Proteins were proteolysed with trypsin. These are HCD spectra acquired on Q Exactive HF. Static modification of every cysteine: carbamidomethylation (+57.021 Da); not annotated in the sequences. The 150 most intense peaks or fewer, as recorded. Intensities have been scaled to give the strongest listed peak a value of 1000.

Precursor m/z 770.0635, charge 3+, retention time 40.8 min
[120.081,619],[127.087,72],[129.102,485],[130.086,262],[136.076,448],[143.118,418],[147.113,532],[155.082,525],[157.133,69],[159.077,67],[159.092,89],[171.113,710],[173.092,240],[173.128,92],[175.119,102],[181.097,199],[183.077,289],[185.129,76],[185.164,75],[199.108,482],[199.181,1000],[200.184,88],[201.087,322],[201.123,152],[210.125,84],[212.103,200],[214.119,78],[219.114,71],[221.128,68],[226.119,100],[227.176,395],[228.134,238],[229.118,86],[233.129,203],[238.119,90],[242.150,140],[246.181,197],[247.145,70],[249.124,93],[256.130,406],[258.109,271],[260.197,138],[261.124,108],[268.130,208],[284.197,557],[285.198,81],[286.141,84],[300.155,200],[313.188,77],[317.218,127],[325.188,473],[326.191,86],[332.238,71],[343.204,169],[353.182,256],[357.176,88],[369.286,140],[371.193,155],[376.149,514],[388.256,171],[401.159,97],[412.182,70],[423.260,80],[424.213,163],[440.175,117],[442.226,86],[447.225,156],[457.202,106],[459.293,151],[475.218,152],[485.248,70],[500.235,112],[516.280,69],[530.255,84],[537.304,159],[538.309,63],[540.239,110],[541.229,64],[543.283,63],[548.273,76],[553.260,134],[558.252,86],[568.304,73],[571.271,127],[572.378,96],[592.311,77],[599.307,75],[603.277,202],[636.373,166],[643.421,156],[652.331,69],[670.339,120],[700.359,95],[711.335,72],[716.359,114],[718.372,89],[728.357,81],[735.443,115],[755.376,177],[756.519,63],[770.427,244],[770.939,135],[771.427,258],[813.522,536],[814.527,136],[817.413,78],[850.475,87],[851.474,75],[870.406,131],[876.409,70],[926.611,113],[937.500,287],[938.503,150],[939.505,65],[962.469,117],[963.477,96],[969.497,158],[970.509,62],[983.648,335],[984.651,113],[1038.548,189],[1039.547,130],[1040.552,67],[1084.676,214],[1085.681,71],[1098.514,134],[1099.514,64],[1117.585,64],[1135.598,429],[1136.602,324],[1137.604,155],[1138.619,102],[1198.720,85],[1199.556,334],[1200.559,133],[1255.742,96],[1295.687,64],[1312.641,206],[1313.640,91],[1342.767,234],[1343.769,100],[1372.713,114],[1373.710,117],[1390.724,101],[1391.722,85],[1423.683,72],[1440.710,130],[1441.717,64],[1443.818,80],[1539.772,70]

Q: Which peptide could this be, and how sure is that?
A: EAGIAEVFTPGTPTSDVVNYIK
P(correct): 99%

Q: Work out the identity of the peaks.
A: 120.081 is F immonium, 147.113 is y1, 129.102 is y1-H2O, 136.076 is Y immonium, 1135.598 is y10, 256.130 is internal-TPG, 1136.602 is y10+i, 201.087 is b2, 183.077 is b2-H2O, 937.500 is y8, 258.109 is b3, 130.086 is y1-NH3, 353.182 is b4-H2O, 173.092 is a2, 268.130 is internal-PTS-H2O, 300.155 is internal-AEV, 1038.548 is y9, 636.373 is y5, 537.304 is y4, 969.497 is y18^2, 447.225 is internal-AEVF, 1137.604 is y10+2i, 371.193 is b4, 938.503 is y8+i, 242.150 is internal-AGI, 260.197 is y2, 553.260 is b6-H2O, 1440.710 is b15-H2O, 1039.547 is y9+i, 571.271 is b6, 670.339 is b7, 1373.710 is y13-H2O+i, 735.443 is y6, 1372.713 is y13-H2O, 500.235 is internal-PTSDV, 1390.724 is y13, 238.119 is internal-TPG-H2O, 357.176 is internal-TPGT, 850.475 is y7, 442.226 is b5, 1391.722 is y13+i, 286.141 is internal-PTS, 423.260 is y3, 817.413 is b8, 313.188 is internal-VVN, 599.307 is internal-PTSDVV, 851.474 is y7+i, 568.304 is y10^2, 652.331 is b7-H2O, 1040.552 is y9+2i, 939.505 is y8+2i, 1441.717 is b15-H2O+i, 1117.585 is y10-H2O, 538.309 is y4+i

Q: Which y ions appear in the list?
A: y1, y2, y3, y4, y5, y6, y7, y8, y9, y10, y13 and y18.